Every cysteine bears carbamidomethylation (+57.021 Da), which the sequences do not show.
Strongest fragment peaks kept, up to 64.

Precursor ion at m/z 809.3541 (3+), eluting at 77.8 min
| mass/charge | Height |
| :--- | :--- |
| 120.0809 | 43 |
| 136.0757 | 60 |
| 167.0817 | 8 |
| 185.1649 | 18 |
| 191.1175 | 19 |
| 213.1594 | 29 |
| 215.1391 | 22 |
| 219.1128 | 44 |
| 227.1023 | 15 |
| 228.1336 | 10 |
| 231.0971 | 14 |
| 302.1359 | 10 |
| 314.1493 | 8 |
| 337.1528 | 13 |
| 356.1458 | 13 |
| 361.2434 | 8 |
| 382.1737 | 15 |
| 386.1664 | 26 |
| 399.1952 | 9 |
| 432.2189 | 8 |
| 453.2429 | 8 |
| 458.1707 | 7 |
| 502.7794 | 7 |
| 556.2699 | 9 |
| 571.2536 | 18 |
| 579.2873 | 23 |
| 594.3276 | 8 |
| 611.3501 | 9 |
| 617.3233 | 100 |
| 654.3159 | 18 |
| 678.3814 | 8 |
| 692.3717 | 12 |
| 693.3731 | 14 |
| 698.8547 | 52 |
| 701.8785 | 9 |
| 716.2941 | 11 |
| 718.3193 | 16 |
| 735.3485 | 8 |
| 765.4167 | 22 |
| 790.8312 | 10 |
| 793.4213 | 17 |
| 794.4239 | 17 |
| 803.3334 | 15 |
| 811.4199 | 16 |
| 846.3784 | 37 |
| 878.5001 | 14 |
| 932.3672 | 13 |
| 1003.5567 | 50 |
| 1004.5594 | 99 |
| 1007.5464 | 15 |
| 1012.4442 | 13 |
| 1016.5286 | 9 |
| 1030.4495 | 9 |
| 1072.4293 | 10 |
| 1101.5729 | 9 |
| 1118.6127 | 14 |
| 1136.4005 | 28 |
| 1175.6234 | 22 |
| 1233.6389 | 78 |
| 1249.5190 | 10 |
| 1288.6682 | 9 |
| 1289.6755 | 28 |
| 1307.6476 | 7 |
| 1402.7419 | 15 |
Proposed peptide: CPEALFQPSFLGM(ox)ESCGIHET (almost certain, 99%)
Modifications: oxidation on M13; Monoisotopic mass: 2425.0389 Da; Precursor mass error: +0.7 ppm; Matched intensity: 20%; Measured neutral mass: 2425.040 Da; Peptide ends: one end was not made by the enzyme; Order not fixed by the main ion series: C1-A4, P8-S9, L11-M13, G17-I18, H19-T21
Ions assigned: {"120.0809": "imm. F", "846.3784": "b7+", "386.1664": "y3+", "571.2536": "b5+", "718.3193": "b6+", "803.3334": "y7+", "231.0971": "y2-H2O+", "1012.4442": "b9-H2O+", "932.3672": "y8+", "716.2941": "y6+", "790.8312": "y14++", "1072.4293": "y10-CH4SO+", "1249.5190": "y11+", "1030.4495": "b9+", "556.2699": "y5+", "458.1707": "b4+"}

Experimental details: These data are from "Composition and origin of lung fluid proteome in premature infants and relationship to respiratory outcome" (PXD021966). Species sampled: Homo sapiens. Conditions of this sample: material: tracheal aspirate; clinical group: intubated premature infant with lung injury. Digested with trypsin. Spectra were recorded on Q Exactive using HCD fragmentation.